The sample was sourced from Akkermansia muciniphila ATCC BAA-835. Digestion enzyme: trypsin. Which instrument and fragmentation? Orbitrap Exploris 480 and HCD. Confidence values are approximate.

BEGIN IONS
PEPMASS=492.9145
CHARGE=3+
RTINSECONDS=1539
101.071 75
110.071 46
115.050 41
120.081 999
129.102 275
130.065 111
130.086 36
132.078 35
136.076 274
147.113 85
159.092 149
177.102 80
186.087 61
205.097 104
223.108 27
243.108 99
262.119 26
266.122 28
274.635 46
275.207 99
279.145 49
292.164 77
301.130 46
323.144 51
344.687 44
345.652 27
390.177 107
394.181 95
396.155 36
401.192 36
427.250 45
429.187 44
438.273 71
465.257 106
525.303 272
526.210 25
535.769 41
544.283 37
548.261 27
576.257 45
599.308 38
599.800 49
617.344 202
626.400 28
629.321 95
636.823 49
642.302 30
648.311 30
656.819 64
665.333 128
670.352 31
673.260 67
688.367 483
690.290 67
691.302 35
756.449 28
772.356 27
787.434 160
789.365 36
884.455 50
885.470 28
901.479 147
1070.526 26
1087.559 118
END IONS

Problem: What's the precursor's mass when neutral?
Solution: Mass (neutral) 1475.722 Da, computed as (m/z − 1.00728) × 3.

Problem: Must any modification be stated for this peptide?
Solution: No, none to report.

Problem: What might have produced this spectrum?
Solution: FGGQWNVYSYKK
Confidence in the match: 0.99
Next best: none

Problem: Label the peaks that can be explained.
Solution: {"y1+": 147.11, "y2+": 275.21, "y3+": 438.27, "y4+": 525.30, "y5+": 688.37, "y5++": 344.69, "y6+": 787.43, "y7+": 901.48, "y8+": 1087.56, "y8++": 544.28, "y10++": 636.82, "y11++": 665.33, "b2+": 205.10, "b3+": 262.12, "b4+": 390.18, "b5+": 576.26, "b7+": 789.37, "y1-H2O+": 129.10, "y1-NH3+": 130.09, "y5-H2O+": 670.35, "y7-NH3+": 884.46, "y8-NH3+": 1070.53, "y8-NH3++": 535.77, "y9-H2O++": 599.31, "y9-NH3++": 599.80, "a2+": 177.10, "a5+": 548.26, "internal GG": 115.05, "internal GQ": 186.09, "internal GGQ": 243.11, "internal YK": 292.16, "internal WN": 301.13, "internal QWN": 429.19, "immonium Q": 101.07, "immonium F": 120.08, "immonium Y": 136.08, "immonium W": 159.09}

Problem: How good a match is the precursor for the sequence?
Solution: The error is +1.3 ppm relative to the theoretical m/z of 492.9139.

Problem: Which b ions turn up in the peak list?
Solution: b2, b3, b4, b5 and b7.

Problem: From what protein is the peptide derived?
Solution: PDZ domain-containing protein (Amuc_2107, B2UPN8), residues 1142 to 1153.